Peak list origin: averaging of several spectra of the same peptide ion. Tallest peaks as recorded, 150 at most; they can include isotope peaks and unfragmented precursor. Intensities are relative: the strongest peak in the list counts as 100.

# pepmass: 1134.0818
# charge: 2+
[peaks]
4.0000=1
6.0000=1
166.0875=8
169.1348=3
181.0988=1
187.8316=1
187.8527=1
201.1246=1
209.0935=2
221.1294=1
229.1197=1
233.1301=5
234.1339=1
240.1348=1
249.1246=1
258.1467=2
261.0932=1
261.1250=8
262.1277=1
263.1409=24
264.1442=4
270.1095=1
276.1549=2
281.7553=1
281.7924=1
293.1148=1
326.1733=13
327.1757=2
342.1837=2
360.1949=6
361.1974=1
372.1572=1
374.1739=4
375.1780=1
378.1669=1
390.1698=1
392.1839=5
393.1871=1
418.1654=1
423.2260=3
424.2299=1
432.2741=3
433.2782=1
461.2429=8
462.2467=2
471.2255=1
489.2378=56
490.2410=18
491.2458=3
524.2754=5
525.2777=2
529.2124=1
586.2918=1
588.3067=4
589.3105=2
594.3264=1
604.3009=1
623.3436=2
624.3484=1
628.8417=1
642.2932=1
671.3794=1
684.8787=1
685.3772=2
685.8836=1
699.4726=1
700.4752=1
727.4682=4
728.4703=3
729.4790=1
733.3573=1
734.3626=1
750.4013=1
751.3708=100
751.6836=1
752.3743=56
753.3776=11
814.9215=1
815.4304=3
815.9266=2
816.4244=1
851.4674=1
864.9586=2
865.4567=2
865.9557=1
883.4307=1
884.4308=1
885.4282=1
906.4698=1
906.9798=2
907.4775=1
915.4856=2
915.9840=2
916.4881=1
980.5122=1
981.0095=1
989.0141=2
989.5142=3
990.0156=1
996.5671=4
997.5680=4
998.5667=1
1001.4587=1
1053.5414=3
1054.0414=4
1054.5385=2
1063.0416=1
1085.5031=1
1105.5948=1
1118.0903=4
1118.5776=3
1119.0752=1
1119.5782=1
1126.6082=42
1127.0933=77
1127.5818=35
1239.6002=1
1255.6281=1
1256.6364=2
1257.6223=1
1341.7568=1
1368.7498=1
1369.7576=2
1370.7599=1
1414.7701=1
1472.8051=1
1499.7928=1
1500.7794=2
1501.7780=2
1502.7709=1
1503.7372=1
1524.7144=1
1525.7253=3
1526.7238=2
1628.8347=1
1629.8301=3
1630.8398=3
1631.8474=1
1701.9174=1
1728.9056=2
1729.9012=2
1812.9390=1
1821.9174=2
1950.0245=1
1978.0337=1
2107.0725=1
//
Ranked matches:
1) FKRPVVPGDQMIM(ox)EVTFEK: low
2) FKRPVVPGDQM(ox)IMEVTFEK: very low
The peaks do not settle the modification site.
Taxon: Escherichia coli
Fragment assignments for the leading candidate: y2-H2O 258.1467, y2 276.1549, y3 423.2260, y3 iso1 424.2299, b3 432.2741, b3 iso1 433.2782, y4 524.2754, y4 iso1 525.2777, y5 623.3436, y5 iso1 624.3484, b12++ 684.8787, a6 699.4726, a6 iso1 700.4752, b6 727.4682, b6 iso1 728.4703, b6 iso2 729.4790, b9 996.5671, b9 iso1 997.5680, b9 iso2 998.5667, b12 1368.7498

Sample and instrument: The sample derives from Escherichia coli. Frag. method: HCD.